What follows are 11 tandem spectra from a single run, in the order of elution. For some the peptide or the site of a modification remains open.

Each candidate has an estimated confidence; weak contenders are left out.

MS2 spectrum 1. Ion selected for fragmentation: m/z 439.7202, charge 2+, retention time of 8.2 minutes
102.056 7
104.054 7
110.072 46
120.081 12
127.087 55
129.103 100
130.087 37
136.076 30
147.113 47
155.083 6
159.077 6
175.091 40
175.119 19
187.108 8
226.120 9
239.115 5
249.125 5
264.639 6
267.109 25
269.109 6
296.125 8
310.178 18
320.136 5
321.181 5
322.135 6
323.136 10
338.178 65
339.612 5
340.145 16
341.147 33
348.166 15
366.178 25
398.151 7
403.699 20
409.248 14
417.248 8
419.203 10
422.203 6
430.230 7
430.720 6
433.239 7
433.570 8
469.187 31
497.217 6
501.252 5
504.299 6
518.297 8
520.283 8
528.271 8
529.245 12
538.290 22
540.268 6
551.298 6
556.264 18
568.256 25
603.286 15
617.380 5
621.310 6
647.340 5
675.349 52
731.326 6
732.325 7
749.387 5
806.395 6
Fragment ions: y1 (147.113) | y2 (310.178) | y3 (409.248) | y4 (538.290) | y5 (675.349) | y5++ (338.178) | y6 (806.395) | y6++ (403.699) | b3 (340.145) | b4 (469.187) | b5 (568.256) | b6 (731.326) | y1-H2O (129.103) | y1-NH3 (130.087) | y4-H2O (520.283) | b3-H2O (322.135) | a2 (175.091) | HE-CO internal (239.115) | HE internal (267.109) | MH internal (269.109) | HEV-H2O internal (348.166) | HEV internal (366.178) | MHE internal (398.151) | MHEV internal (497.217) | HEVY internal (529.245) | immonium E (102.056) | immonium M (104.054) | immonium H (110.072) | immonium Y (136.076) | b6 isotope (732.325)
Peptide candidates:
  AMHEVYK via the M+1 peak [0.99]
Modified residues: none
Formula: C39H60N10O11S
Taxon: Nitratidesulfovibrio vulgaris

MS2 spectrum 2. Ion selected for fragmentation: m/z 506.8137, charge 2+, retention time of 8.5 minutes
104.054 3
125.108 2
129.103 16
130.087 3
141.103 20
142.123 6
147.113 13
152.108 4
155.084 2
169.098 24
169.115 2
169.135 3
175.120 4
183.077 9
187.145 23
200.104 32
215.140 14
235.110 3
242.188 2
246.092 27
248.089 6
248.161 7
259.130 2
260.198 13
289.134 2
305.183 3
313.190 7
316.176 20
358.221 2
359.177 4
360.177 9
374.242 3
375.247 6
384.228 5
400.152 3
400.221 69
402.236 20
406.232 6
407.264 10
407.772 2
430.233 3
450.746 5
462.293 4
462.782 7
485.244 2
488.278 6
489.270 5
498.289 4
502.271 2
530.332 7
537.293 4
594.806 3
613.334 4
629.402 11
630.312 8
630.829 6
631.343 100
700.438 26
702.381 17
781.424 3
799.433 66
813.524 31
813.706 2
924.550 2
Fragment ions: y1 (147.113) | y3 (305.183) | y4 (402.236) | y5 (530.332) | y6 (629.402) | y7 (700.438) | y8 (813.524) | y8++ (407.264) | b2 (200.104) | b3 (313.190) | b4 (384.228) | y1-H2O (129.103) | y1-NH3 (130.087) | y9-NH3 (924.550) | y9-H2O++ (462.293) | y9-NH3++ (462.782) | b2-NH3 (183.077)
Peptide candidates:
  AQLAVKPSAK [0.99]
Modified residues: none
Formula: C45H81N13O13
Precursor mass error: +5.1 ppm
Taxon: Methanococcus maripaludis

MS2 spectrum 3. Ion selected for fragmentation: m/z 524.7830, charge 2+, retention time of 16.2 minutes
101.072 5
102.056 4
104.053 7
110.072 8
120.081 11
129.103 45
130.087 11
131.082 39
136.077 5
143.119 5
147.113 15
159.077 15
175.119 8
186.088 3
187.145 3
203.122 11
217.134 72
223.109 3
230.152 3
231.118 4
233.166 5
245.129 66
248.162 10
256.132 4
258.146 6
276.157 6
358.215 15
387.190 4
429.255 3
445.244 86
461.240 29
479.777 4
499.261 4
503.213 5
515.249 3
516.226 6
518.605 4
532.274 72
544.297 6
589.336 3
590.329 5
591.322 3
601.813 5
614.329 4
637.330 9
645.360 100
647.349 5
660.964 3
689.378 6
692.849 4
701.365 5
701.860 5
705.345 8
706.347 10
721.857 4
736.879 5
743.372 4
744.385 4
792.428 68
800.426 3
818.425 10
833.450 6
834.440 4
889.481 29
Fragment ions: y1 (147.113) | y2 (276.157) | y4 (461.240) | y5 (532.274) | y6 (645.360) | y7 (792.428) | y8 (889.481) | y8++ (445.244) | b2 (159.077) | b3 (256.132) | y1-H2O (129.103) | y1-NH3 (130.087) | y2-H2O (258.146) | y3-NH3 (387.190) | y5-NH3 (515.249) | a2 (131.082) | GQ internal (186.088) | PF-CO internal (217.134) | PF internal (245.129) | PFI internal (358.215) | APFI internal (429.255) | PFIAGQ internal (614.329) | immonium Q (101.072) | immonium E (102.056) | immonium F (120.081)
Peptide candidates:
  SAPFIAGQEK via the M+1 peak [0.99]
Modified residues: none
Formula: C47H74N12O15
Taxon: Nitratidesulfovibrio vulgaris

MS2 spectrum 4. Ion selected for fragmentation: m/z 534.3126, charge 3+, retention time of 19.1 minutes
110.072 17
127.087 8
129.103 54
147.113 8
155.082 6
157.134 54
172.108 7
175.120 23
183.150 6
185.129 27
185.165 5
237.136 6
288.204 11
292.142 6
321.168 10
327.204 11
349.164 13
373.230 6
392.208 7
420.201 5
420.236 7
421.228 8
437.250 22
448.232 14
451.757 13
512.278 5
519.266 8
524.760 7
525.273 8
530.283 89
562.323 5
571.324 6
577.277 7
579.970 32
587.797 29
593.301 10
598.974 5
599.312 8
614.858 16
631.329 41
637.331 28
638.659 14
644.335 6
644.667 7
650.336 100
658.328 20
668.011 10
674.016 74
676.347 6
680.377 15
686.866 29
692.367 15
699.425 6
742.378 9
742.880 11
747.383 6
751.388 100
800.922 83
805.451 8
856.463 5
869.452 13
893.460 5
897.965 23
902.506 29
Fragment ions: y1 (147.113) | y5 (593.301) | y6 (692.367) | y7 (805.451) | y8 (902.506) | y8++ (451.757) | y11++ (614.858) | y12++ (680.377) | b3 (373.230) | b5 (571.324) | b6 (699.425) | y1-H2O (129.103)
Peptide candidates:
  KLMPTKPLVMESVK [0.90]
Modified residues: none
Formula: C72H129N17O19S2
Precursor mass error: +4.2 ppm
Taxon: Methanococcus maripaludis

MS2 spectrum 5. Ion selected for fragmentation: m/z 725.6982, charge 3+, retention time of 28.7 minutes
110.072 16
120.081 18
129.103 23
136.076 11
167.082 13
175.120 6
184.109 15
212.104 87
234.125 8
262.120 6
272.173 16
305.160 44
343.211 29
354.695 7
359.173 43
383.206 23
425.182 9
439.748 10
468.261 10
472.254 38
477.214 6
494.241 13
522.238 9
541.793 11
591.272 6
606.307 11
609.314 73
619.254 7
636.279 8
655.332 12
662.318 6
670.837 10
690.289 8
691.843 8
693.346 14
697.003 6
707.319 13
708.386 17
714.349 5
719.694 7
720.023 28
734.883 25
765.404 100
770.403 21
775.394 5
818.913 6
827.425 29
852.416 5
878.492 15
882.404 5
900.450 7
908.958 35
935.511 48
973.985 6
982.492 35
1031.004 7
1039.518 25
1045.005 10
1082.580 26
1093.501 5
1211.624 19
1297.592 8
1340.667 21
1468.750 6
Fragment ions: y1 (175.120) | y2 (272.173) | y3 (343.211) | y4 (472.254) | y5 (609.314) | y5++ (305.160) | y6 (708.386) | y6++ (354.695) | y7 (765.404) | y7++ (383.206) | y8 (878.492) | y8++ (439.748) | y9 (935.511) | y9++ (468.261) | y10 (1082.580) | y10++ (541.793) | y11 (1211.624) | y12 (1340.667) | y12++ (670.837) | y13 (1468.750) | y13++ (734.883) | y14++ (770.403) | y15++ (827.425) | y16++ (908.958) | y16+++ (606.307) | y17++ (982.492) | y17+++ (655.332) | y18++ (1039.518) | y18+++ (693.346) | b2 (212.104) | b3 (359.173) | b4 (522.238) | b5 (636.279) | b6 (707.319) | b9 (1093.501) | b11 (1297.592) | b15++ (852.416) | y12-NH3++ (662.318) | y15-NH3++ (818.913) | y16-NH3++ (900.450) | y17-NH3++ (973.985) | y18-NH3++ (1031.004) | b5-NH3 (619.254) | b6-NH3 (690.289) | a2 (184.109) | a4 (494.241) | parent-H2O+++ (719.694) | parent-NH3+++ (720.023) | NF-CO internal (234.125) | NF internal (262.120) | NFY internal (425.182) | immonium H (110.072) | immonium F (120.081) | immonium Y (136.076)
Peptide candidates:
  PNFYNAKEEFGIGVHEAPR [0.99]
Modified residues: none
Formula: C99H143N27O29
Precursor mass error: +8.4 ppm
Taxon: Methanococcus maripaludis

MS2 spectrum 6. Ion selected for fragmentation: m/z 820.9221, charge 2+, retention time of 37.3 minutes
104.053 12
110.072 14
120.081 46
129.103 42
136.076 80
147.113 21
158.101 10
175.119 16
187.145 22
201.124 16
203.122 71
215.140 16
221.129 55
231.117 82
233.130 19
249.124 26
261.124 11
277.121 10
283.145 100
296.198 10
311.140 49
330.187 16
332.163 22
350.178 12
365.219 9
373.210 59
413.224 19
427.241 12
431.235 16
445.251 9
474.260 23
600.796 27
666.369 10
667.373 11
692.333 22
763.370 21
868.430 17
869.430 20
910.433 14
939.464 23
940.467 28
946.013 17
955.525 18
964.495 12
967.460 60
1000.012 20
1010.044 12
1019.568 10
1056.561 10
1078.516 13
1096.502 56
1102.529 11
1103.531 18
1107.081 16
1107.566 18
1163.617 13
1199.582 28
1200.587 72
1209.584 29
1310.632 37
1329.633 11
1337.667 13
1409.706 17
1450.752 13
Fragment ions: y1 (147.113) | y3 (373.210) | y4 (474.260) | y6 (692.333) | y7 (763.370) | y8 (910.433) | y9 (967.460) | y10 (1096.502) | y11 (1209.584) | y12 (1310.632) | y13 (1409.706) | b2 (231.117) | b3 (330.187) | b4 (431.235) | y1-H2O (129.103) | b4-H2O (413.224) | a2 (203.122) | immonium M (104.053) | immonium F (120.081)
Peptide candidates:
  MVVTLEGFASMTPEK via the M+1 peak [0.90]
Modified residues: none
Formula: C72H118N16O23S2
Taxon: Methanococcus maripaludis

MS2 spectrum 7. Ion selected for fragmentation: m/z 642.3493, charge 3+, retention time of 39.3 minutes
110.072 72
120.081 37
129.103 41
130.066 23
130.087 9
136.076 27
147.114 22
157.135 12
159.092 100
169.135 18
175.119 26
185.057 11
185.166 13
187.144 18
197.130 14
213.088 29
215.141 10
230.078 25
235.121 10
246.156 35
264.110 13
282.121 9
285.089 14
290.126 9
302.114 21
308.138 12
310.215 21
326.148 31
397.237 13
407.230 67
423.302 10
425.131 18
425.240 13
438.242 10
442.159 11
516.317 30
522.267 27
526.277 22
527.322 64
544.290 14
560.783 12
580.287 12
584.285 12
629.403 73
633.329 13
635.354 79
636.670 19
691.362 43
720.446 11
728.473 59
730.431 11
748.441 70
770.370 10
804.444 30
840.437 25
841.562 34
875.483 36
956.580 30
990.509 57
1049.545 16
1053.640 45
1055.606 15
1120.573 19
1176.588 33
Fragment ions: y1 (147.114) | y3 (407.230) | y4 (544.290) | y5 (691.362) | y6 (804.444) | y7 (875.483) | y7++ (438.242) | y8 (990.509) | y9 (1176.588) | b3 (326.148) | b5 (522.267) | b6 (635.354) | b7 (748.441) | b9 (1049.545) | b10 (1120.573) | y1-H2O (129.103) | y1-NH3 (130.087) | y4-H2O (526.277) | y9-NH3++ (580.287) | b3-H2O (308.138) | b7-H2O (730.431) | a7 (720.446) | PV-CO internal (169.135) | PV internal (197.130) | HP internal (235.121) | WD internal (302.114) | PVL internal (310.215) | PVLI internal (423.302) | immonium H (110.072) | immonium F (120.081) | immonium Y (136.076) | immonium W (159.092)
Peptide candidates:
  STHPVLIWDALFHPYK via the M+1 peak [0.99]
Modified residues: none
Formula: C94H134N22O22
Taxon: Nitratidesulfovibrio vulgaris

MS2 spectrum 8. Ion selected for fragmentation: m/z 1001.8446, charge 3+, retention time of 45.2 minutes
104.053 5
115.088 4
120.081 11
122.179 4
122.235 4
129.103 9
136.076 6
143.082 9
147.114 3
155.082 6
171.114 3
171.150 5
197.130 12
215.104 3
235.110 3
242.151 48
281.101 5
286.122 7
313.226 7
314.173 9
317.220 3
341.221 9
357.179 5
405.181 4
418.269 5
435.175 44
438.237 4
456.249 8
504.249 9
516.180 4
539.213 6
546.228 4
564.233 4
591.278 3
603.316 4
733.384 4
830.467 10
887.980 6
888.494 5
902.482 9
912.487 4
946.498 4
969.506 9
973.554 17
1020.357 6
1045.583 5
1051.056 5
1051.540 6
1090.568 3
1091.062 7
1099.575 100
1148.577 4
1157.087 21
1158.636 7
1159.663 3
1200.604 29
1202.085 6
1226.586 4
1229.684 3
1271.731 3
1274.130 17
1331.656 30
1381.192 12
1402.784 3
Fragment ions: y1 (147.114) | y3 (317.220) | y4 (418.269) | y8 (946.498) | y9 (1045.583) | y10 (1158.636) | y11 (1271.731) | y12 (1402.784) | y15++ (830.467) | y16++ (887.980) | y17++ (969.506) | y18++ (1051.056) | y19++ (1099.575) | y20++ (1157.087) | y21++ (1200.604) | y22++ (1274.130) | y23++ (1331.656) | y24++ (1381.192) | b2 (143.082) | b3 (242.151) | b4 (341.221) | b5 (456.249) | b6 (603.316) | y1-H2O (129.103) | y19-H2O++ (1090.568) | y19-NH3++ (1091.062) | y20-NH3++ (1148.577) | b5-H2O (438.237) | a2 (115.088) | a4 (313.226) | AV internal (171.114) | VD internal (215.104) | FS internal (235.110) | VVD internal (314.173) | immonium M (104.053) | immonium F (120.081) | immonium Y (136.076)
Peptide candidates:
  AAVVDFSDPYYDSGLMILVRENETGIK via the M+1 peak [0.99]
Modified residues: none
Formula: C134H208N32O44S
Taxon: Nitratidesulfovibrio vulgaris

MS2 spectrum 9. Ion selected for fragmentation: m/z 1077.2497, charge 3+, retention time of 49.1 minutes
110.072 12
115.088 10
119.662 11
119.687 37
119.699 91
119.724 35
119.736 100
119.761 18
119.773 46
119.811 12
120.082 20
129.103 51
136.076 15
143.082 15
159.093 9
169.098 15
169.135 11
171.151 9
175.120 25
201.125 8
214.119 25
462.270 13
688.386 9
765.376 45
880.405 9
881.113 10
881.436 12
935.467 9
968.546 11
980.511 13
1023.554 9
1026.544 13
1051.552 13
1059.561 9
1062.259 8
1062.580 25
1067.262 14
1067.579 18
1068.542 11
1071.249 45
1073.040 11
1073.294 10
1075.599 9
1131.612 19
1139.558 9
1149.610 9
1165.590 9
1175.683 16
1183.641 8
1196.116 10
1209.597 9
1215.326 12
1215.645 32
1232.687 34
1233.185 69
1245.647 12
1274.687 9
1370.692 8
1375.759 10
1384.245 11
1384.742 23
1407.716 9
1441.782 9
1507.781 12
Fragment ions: y1 (175.120) | y4 (462.270) | y7 (765.376) | y8 (880.405) | y19++ (1023.554) | b9 (968.546) | b11 (1183.641) | b23++ (1232.687) | b26++ (1384.245) | a2 (171.151) | parent-NH3+++ (1071.249) | b23++ isotope (1233.185) | b26++ isotope (1384.742)
Peptide candidates:
  VVSIANRVETNVLGAIINRVTEDSSELSSR via the M+1 peak [0.25]
  VVSIANRVETNVLGAIIN(deam)RVTEDSSELSSR [0.20]
  VVSIANRVETN(deam)VLGAIINRVTEDSSELSSR [0.10]
A deamidated peptide is hard to tell from a heavier isotope of the unmodified one.

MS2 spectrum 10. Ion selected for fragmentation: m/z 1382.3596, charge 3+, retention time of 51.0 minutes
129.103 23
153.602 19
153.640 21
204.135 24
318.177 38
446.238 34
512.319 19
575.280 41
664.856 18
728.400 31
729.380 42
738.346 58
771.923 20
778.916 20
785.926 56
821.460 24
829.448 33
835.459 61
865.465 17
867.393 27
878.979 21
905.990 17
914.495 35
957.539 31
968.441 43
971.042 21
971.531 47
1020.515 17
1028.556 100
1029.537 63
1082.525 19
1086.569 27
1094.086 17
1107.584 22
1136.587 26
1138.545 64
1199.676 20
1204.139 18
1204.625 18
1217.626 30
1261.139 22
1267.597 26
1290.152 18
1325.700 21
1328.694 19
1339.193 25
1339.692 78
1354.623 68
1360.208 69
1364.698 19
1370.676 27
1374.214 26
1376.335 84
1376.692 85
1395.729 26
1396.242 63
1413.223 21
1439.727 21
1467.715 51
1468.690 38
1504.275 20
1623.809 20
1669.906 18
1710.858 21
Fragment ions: y2 (204.135) | y3 (318.177) | y4 (446.238) | y5 (575.280) | y6 (738.346) | y7 (867.393) | y8 (968.441) | y10 (1138.545) | y11 (1267.597) | y12 (1354.623) | y13 (1467.715) | y15 (1623.809) | y16 (1710.858) | b4 (512.319) | b6 (728.400) | b7 (829.448) | b8 (957.539) | b9 (1086.569) | b10 (1199.676) | b11 (1328.694) | b11++ (664.856) | b12++ (729.380) | b13++ (785.926) | b14 (1669.906) | b14++ (835.459) | b15++ (878.979) | b16++ (914.495) | b17++ (971.042) | b18++ (1028.556) | b20++ (1107.584) | b22++ (1217.626) | b23++ (1261.139) | b25++ (1339.193) | b26++ (1395.729) | y1-H2O (129.103) | b12-H2O (1439.727) | b16-NH3++ (905.990) | parent-NH3+++ (1376.335) | b25++ isotope (1339.692) | b26++ isotope (1396.242)
Peptide candidates:
  LRELSETKEIEEIVSALDGTGYSGVLSEGLTEYEQNGK via the M+1 peak [0.99]
Modified residues: none
Formula: C178H287N45O68
Taxon: Methanococcus maripaludis

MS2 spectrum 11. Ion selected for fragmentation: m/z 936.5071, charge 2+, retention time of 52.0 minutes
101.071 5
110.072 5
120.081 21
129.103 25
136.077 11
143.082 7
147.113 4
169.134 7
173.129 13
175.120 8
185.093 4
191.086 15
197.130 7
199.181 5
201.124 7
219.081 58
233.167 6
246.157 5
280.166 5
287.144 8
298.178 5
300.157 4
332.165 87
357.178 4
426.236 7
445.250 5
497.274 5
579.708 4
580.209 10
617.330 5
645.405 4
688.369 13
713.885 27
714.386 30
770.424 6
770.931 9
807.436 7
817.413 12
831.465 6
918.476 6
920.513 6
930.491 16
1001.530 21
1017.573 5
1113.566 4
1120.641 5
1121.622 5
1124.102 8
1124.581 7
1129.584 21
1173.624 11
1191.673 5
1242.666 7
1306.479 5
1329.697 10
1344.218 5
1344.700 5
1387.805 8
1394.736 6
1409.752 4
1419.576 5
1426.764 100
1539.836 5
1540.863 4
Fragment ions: y1 (175.120) | y2 (246.157) | y5 (617.330) | y6 (688.369) | y7 (817.413) | y8 (930.491) | y9 (1001.530) | y10 (1129.584) | y11 (1242.666) | y12 (1329.697) | y13 (1426.764) | y13++ (713.885) | y14 (1539.836) | y14++ (770.424) | b2 (219.081) | b3 (332.165) | b4 (445.250) | y13-NH3 (1409.752) | a2 (191.086) | SL-CO internal (173.129) | PS internal (185.093) | SL internal (201.124) | LPS-H2O internal (280.166) | LPS internal (298.178) | PSLQ internal (426.236) | PSLQA internal (497.274) | immonium Q (101.071) | y13++ isotope (714.386) | y14++ isotope (770.931)
Peptide candidates:
  SMLLPSLQALEAELEAR via the M+1 peak [0.99]
Modified residues: none
Formula: C81H139N21O27S
Taxon: Nitratidesulfovibrio vulgaris

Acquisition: Species listed for the study: Nitratidesulfovibrio vulgaris str. Hildenborough and Methanococcus maripaludis S2. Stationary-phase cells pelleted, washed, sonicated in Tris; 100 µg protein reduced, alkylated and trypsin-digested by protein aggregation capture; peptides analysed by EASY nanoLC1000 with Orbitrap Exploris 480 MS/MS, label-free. Conditions of this sample: material: whole cells; medium: CCMA medium, anaerobic, 37 °C; time: stationary phase. Protein cleavage by trypsin. Instrument: Orbitrap Exploris 480, HCD.